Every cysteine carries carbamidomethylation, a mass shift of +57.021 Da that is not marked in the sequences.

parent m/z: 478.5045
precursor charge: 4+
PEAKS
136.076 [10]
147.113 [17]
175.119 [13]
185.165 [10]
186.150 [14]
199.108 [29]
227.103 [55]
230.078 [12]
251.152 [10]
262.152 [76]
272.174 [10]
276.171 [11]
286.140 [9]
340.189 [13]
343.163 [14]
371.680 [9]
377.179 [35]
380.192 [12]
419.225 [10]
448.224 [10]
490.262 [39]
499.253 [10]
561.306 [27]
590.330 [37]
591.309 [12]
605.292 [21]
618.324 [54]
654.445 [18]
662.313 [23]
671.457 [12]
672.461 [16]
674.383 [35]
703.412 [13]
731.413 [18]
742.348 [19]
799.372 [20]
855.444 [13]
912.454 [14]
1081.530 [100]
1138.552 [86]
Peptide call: unassigned
Observed mass: 1909.989 Da

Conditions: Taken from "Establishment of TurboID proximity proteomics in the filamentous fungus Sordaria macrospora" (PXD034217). The sample is from Sordaria macrospora. Sample details: material: mycelium; medium: Sordaria Westergaard's medium with 50 nM biotin and 40 mg/L arginine; time: 4 days growth; treatment: biotin boost 10 µM, 30 min; extract: biotin affinity purification (Strep-Tactin). Digestion was done with trypsin. MS used: Q Exactive HF. Charge deconvolution was applied to those fragments whose charge was readable.